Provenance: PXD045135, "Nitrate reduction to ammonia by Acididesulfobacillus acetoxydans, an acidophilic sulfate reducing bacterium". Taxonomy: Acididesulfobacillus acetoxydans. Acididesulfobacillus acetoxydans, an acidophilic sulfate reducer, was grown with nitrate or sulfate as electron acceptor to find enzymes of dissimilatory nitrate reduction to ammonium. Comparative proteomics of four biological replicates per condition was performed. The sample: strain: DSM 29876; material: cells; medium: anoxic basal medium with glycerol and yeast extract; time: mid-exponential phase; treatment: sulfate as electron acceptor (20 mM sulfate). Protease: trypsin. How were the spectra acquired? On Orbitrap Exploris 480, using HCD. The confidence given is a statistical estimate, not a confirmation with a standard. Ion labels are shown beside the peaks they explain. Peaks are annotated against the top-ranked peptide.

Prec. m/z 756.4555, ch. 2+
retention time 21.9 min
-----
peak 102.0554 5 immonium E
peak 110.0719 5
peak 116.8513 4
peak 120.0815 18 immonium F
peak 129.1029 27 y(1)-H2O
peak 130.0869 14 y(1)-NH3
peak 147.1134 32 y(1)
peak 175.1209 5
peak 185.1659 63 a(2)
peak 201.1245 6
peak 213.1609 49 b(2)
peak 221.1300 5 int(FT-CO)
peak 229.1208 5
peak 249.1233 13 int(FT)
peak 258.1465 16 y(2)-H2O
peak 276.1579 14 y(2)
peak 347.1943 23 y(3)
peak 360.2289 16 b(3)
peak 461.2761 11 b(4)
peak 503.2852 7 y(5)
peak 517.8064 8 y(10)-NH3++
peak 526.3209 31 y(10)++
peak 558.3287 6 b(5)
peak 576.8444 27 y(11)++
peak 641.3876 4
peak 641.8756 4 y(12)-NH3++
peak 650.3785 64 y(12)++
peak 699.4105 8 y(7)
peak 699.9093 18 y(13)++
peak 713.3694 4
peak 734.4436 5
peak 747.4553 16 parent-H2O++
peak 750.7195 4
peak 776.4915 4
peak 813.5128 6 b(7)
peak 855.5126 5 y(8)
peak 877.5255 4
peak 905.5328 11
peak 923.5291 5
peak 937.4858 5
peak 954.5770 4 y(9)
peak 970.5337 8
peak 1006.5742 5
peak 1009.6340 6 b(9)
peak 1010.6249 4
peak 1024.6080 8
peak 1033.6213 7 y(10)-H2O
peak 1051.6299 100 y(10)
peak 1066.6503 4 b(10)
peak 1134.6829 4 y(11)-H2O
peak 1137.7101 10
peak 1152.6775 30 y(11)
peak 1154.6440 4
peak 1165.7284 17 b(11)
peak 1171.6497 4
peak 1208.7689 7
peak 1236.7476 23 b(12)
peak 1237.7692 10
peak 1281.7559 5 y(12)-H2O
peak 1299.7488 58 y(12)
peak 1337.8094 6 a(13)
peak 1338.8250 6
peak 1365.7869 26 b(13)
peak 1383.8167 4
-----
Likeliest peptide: LVFTPVRPVGVAEK
Probability: 0.99
Lower-ranked matches: n/a
Mods: none
Chemical formula: C71H118N18O18
Error: +6.1 ppm
Share of listed intensity explained: 85%
Source protein: 4Fe-4S ferredoxin-type, iron-sulphur binding domain protein (DEACI_1723, A0A8S0X0I1)
Organism: Acididesulfobacillus acetoxydans
Observed mass: 1510.896 Da